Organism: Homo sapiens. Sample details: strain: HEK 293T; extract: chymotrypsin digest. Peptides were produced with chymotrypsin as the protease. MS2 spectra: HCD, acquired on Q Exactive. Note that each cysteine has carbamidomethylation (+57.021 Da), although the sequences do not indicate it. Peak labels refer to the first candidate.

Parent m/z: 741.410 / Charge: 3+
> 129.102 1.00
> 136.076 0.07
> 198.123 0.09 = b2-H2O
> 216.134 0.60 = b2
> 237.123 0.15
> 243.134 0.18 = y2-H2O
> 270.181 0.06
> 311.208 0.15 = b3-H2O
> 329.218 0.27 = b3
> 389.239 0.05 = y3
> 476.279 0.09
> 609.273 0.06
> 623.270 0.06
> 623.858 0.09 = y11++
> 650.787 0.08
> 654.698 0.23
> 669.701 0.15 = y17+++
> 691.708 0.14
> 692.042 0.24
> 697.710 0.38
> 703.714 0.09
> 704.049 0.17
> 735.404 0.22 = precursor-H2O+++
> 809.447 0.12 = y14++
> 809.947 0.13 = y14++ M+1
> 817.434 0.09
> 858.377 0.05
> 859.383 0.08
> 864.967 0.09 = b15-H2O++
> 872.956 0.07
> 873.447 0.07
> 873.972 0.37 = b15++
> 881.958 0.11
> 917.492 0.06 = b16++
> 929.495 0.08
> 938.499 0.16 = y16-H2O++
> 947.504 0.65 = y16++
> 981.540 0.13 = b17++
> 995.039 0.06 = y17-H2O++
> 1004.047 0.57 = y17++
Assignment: SKIFEQKDRLSQSKASKEL
Est. probability: 90%
Modifications: none
Chemical formula: C96H164N28O32
Monoisotopic mass: 2221.2066 Da
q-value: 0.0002
Neutral mass: 2221.208 Da
Stretches of unproven order: S1-K2, F4-E5, Q6-D8, R9-A15, E18-L19